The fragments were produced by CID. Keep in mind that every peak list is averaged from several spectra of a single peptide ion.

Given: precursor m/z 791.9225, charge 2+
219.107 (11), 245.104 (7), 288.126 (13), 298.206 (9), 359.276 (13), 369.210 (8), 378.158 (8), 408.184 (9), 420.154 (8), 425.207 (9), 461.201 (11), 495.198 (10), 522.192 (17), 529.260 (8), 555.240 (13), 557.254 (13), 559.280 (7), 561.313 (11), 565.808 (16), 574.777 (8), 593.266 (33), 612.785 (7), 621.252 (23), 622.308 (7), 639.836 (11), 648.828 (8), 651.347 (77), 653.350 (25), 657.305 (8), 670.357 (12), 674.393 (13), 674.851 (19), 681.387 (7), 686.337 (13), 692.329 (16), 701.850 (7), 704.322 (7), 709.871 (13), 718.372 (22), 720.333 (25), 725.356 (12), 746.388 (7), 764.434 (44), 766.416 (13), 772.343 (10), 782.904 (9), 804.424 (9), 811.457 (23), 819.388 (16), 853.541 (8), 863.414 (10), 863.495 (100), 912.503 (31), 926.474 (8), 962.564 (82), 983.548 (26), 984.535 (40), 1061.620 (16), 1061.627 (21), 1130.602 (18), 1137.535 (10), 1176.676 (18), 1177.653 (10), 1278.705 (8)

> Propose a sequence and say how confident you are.
GWYDVVVLPIHER
Match confidence: 99%

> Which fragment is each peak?
298.206 int. VVV, 378.158 int. YDV, 522.192 b4, 593.266 a5, 621.252 b5, 651.347 y5, 670.357 y11++, 692.329 a6, 720.333 b6, 764.434 y6, 782.904 parent-H2O++, 819.388 b7, 863.495 y7, 962.564 y8, 1061.627 y9, 1176.676 y10

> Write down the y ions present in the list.
y5, y6, y7, y8, y9, y10 and y11.

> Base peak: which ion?
Identity of m/z 863.495: y7 - the last 7 residues (VLPIHER), charge 1+.

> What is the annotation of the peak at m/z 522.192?
The identity of the m/z 522.192 peak is b4: the first 4 residues (GWYD), charge 1+.